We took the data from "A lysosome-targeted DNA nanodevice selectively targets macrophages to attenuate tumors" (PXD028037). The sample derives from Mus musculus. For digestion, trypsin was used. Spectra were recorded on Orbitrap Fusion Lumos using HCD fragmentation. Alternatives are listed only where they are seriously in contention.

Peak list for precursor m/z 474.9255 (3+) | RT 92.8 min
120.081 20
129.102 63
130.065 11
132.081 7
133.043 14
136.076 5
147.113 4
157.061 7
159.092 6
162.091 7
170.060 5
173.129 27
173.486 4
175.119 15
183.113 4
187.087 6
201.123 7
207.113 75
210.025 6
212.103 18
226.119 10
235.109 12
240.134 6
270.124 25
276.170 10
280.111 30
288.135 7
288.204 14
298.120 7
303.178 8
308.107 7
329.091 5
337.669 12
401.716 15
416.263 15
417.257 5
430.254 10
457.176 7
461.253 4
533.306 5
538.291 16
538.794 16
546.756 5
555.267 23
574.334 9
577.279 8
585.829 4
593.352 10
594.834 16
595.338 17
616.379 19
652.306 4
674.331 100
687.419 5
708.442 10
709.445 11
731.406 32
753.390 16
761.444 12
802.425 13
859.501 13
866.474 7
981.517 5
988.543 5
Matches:
  SFLSEKDSLLQR: 99%
Mods: none
Calculated mass: 1421.7514 Da
Matched intensity: 33%
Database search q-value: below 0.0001
From protein: Plectin (Plec, Q9QXS1)
Location: 2639-2650
Annotated peaks: y1 +R (175.119) | y2 +Q (303.178) | y3 +L (416.263) | y5 +SL (616.379) | y6 +D (731.406) | y7 +K (859.501) | y7^2+ (430.254) | y8 +E (988.543) | y9^2+ +S (538.291) | y10^2+ +L (594.834) | b2 +SF (235.109) | y10-H2O^2+ (585.829) | a2 (207.113) | Imm-F (120.081) | y9^2+ M+1 (538.794) | y10^2+ M+1 (595.338)
Looks chimeric with: FKGQILMPNIGYGSNKK, charge 4, m/z 474.51; its peaks: y1 (147.113) | b2 (276.170) | b4 (461.253) | y5 (533.306) | b5 (574.334) | b6 (687.419) | y7 (753.390) | y8 (866.474)